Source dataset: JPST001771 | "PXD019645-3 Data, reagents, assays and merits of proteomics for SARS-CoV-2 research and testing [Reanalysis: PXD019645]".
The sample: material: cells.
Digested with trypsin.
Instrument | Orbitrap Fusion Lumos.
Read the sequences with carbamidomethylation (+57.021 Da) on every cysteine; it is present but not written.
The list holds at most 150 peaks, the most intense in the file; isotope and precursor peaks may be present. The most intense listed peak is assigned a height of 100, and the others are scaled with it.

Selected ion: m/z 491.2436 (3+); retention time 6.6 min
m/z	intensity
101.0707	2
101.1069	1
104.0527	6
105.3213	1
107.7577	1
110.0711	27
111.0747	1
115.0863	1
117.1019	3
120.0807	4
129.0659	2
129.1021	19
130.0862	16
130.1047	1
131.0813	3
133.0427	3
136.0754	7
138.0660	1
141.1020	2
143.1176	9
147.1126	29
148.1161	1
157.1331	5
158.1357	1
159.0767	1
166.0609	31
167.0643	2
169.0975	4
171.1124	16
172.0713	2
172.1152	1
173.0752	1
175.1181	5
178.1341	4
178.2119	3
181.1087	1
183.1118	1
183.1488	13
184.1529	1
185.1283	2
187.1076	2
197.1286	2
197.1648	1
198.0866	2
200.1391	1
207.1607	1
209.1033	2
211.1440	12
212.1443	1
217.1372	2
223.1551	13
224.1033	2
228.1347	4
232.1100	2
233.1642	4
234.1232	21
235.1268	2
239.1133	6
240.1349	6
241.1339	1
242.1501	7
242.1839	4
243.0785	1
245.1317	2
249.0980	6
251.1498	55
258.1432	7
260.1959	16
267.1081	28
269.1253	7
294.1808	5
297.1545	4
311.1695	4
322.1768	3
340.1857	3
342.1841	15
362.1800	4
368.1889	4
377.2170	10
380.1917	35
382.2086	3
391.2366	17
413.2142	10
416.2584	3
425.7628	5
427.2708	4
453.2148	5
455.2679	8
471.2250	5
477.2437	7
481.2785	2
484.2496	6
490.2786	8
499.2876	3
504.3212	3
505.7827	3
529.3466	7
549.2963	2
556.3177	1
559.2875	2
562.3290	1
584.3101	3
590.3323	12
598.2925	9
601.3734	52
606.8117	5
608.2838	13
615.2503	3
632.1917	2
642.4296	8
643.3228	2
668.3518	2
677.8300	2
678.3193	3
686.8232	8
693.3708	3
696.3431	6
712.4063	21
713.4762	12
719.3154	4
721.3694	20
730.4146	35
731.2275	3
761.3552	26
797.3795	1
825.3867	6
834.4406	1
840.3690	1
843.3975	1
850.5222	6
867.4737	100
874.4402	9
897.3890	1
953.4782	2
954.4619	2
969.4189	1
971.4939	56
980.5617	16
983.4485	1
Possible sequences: {"VCDSCHALLIQR": 0.90}
Precursor mass error: +1.2 ppm; Matched intensity: 10%; Measured neutral mass: 1470.709 Da
Annotation: y1 = 175.12 | y3 = 416.26 | y4 = 529.35 | y5 = 642.43 | y6 = 713.48 | y7 = 850.52 | y7^2 = 425.76 | y8^2 = 505.78 | y9^2 = 549.30 | y10^2 = 606.81 | y11^2 = 686.82 | y10-17^2 = 598.29 | y11-18^2 = 677.83 | y11-17^2 = 678.32 | a2 = 232.11 | Q immonium = 101.07 | H immonium = 110.07 | C(cam) immonium = 133.04 | H immonium M+1 = 111.07